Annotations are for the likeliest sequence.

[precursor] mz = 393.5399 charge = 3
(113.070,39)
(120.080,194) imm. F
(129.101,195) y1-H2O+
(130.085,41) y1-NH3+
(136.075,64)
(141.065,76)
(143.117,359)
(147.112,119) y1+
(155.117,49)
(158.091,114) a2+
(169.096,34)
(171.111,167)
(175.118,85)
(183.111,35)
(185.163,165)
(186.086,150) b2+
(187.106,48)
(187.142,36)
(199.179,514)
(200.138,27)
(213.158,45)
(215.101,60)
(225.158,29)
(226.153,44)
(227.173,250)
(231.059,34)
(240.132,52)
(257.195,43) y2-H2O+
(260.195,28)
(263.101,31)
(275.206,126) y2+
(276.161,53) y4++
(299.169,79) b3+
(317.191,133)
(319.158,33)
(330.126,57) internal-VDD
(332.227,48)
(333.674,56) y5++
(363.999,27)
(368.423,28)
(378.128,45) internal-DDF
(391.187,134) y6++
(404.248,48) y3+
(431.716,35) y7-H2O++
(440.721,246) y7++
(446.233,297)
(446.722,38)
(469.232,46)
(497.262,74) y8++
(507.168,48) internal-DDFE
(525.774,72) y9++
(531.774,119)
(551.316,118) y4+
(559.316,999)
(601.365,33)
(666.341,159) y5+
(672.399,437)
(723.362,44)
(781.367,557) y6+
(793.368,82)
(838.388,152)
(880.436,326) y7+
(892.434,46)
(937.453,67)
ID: [Carbamidomethyl]-AGLVDDFEKK, probability 85% / something else, probability 15%
PTMs: carbamidomethylation on the N-terminus; Chemical formula: C52H83N13O18; Theoretical neutral mass: 1177.5979 Da; Share of listed intensity explained: 39%; Cleavages seen: 9 of 9; Organism: Homo sapiens

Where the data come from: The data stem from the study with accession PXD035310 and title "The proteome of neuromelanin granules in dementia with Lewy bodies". Sample source (organism): Homo sapiens. Exploratory study of the proteome of neuromelanin granules and the surrounding substantia nigra tissue, isolated by laser microdissection from post-mortem brains of dementia with Lewy bodies cases and healthy controls. Global label-free data-dependent proteomics was validated by targeted parallel reaction monitoring. Proteins were subjected to digestion with trypsin. Spectra were recorded on Orbitrap Fusion Lumos using HCD fragmentation.